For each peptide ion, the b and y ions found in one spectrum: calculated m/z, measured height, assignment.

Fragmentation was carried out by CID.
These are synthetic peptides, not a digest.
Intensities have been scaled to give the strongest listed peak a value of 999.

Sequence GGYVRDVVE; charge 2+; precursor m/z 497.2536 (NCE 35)
- (148.0604 130) "y1"
- (247.1288 200) "y2"
- (278.1135 30) "b3"
- (374.1928 60) "b7^2+"
- (377.1819 30) "b4"
- (423.7271 420) "b8^2+"
- (440.2322 90) "y7^2+"
- (461.2242 50) "y4"
- (468.7429 20) "y8^2+"
- (533.2831 50) "b5"
- (617.3253 110) "y5"
- (648.3100 20) "b6"
- (716.3937 80) "y6"
- (747.3784 450) "b7"
- (846.4468 999) "b8"

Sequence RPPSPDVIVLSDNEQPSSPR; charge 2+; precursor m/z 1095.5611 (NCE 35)
- (438.2459 10) "b4"
- (446.2358 10) "y4"
- (535.2987 20) "b5"
- (543.2885 100) "y5"
- (650.3256 599) "b6"
- (671.3471 280) "y6"
- (749.3940 30) "b7"
- (770.9019 20) "y14^2+"
- (800.3897 30) "y7"
- (862.4781 40) "b8"
- (872.9468 10) "b16^2+"
- (914.4326 999) "y8"
- (916.4629 100) "b17^2+"
- (959.9789 10) "b18^2+"
- (961.5466 70) "b9"
- (968.9842 10) "y18^2+"
- (1008.5052 30) "b19^2+"
- (1017.5106 200) "y19^2+"
- (1029.4596 50) "y9"
- (1074.6306 130) "b10"
- (1116.4916 50) "y10"
- (1161.6626 20) "b11"
- (1229.5757 50) "y11"
- (1276.6896 729) "b12"
- (1328.6440 40) "y12"
- (1390.7325 30) "b13"
- (1441.7281 50) "y13"
- (1519.7751 230) "b14"
- (1540.7965 629) "y14"
- (1647.8336 90) "b15"
- (1752.8762 40) "y16"
- (1839.9083 20) "y17"
- (1918.9504 30) "b18"
- (1936.9611 110) "y18"

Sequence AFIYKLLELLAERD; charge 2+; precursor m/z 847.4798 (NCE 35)
- (290.1459 60) "y2"
- (332.1969 140) "b3"
- (419.1885 90) "y3"
- (490.2256 450) "y4"
- (495.2602 90) "b4"
- (600.3533 140) "y10^2+"
- (602.8707 20) "b10^2+"
- (603.3097 360) "y5"
- (623.3552 70) "b5"
- (681.8850 260) "y11^2+"
- (702.9105 20) "b12^2+"
- (716.3937 649) "y6"
- (736.4392 440) "b6"
- (738.4271 260) "y12^2+"
- (780.9611 919) "b13^2+"
- (811.9612 50) "y13^2+"
- (849.5233 10) "b7"
- (958.5204 909) "y8"
- (978.5659 220) "b8"
- (1071.6045 999) "y9"
- (1091.6499 200) "b9"
- (1199.6995 340) "y10"
- (1204.7340 250) "b10"
- (1275.7711 90) "b11"
- (1362.7627 180) "y11"
- (1404.8137 50) "b12"
- (1475.8468 20) "y12"

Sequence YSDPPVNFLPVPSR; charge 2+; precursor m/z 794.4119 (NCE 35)
- (359.2037 150) "y3"
- (555.3250 350) "y5"
- (563.3244 10) "y10^2+"
- (611.8508 999) "y11^2+"
- (659.3035 70) "b6"
- (668.4090 120) "y6"
- (669.3643 160) "y12^2+"
- (773.3464 50) "b7"
- (815.4774 60) "y7"
- (920.4149 90) "b8"
- (929.5203 100) "y8"
- (1033.4989 270) "b9"
- (1125.6415 50) "y10"
- (1222.6942 50) "y11"
- (1229.6201 180) "b11"
- (1337.7212 10) "y12"

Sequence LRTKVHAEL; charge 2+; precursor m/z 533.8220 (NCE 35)
- (270.1924 40) "b2"
- (332.1816 30) "y3"
- (368.2348 390) "b6^2+"
- (403.7534 739) "b7^2+"
- (468.2747 999) "b8^2+"
- (469.2405 460) "y4"
- (477.2800 579) "y8^2+"
- (499.3351 80) "b4"
- (568.3090 30) "y5"
- (598.4035 180) "b5"
- (735.4624 260) "b6"
- (797.4516 50) "y7"
- (806.4995 90) "b7"

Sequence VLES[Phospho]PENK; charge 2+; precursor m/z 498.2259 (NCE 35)
- (147.1128 40) "y1"
- (213.1598 709) "b2"
- (244.1292 70) "y4^2+"
- (261.1557 140) "y2"
- (327.6284 60) "y5^2+"
- (342.2024 140) "b3"
- (390.1983 60) "y3"
- (392.1497 100) "y6^2+"
- (448.6917 569) "y7^2+"
- (487.2511 470) "y4"
- (509.2007 50) "b4"
- (606.2535 60) "b5"
- (654.2495 370) "y5"
- (735.2961 140) "b6"
- (783.2921 999) "y6"
- (849.3390 80) "b7"
- (896.3761 130) "y7"

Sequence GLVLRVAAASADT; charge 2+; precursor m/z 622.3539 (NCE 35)
- (235.0925 90) "y2"
- (270.1812 45) "b3"
- (306.1296 56) "y3"
- (355.2396 11) "b7^2+"
- (383.2653 11) "b4"
- (393.1616 270) "y4"
- (426.2767 34) "b9^2+"
- (464.1987 213) "y5"
- (469.7927 90) "b10^2+"
- (487.7669 34) "y10^2+"
- (505.3113 90) "b11^2+"
- (535.2358 326) "y6"
- (537.3011 56) "y11^2+"
- (539.3664 90) "b5"
- (562.8248 618) "b12^2+"
- (593.8431 90) "y12^2+"
- (606.2729 101) "y7"
- (638.4348 79) "b6"
- (705.3414 34) "y8"
- (709.4719 595) "b7"
- (780.5090 471) "b8"
- (851.5461 999) "b9"
- (861.4424 34) "y9"
- (938.5782 314) "b10"
- (974.5266 79) "y10"
- (1009.6153 213) "b11"
- (1124.6422 22) "b12"

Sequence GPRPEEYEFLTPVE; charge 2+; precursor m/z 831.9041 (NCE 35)
- (344.1816 420) "y3"
- (445.2293 170) "y4"
- (553.2511 20) "b9^2+"
- (558.3134 10) "y5"
- (609.7931 30) "b10^2+"
- (660.3170 200) "b11^2+"
- (666.3206 40) "b6"
- (705.3818 40) "y6"
- (708.8433 60) "b12^2+"
- (754.8670 10) "y12^2+"
- (758.3776 400) "b13^2+"
- (803.3934 20) "y13^2+"
- (958.4265 80) "b8"
- (997.4877 10) "y8"
- (1105.4949 80) "b9"
- (1218.5790 300) "b10"
- (1319.6266 999) "b11"
- (1352.6256 20) "y11"

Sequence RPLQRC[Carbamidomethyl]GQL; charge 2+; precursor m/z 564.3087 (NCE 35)
- (254.1611 64) "b2"
- (326.2061 64) "b5^2+"
- (367.2452 64) "b3"
- (381.1898 32) "y6^2+"
- (406.2214 64) "b6^2+"
- (434.7321 193) "b7^2+"
- (477.2126 32) "y4"
- (486.2582 97) "y8^2+"
- (495.3038 129) "b4"
- (498.7614 999) "b8^2+"
- (761.3723 64) "y6"
- (874.4564 64) "y7"
- (971.5091 419) "y8"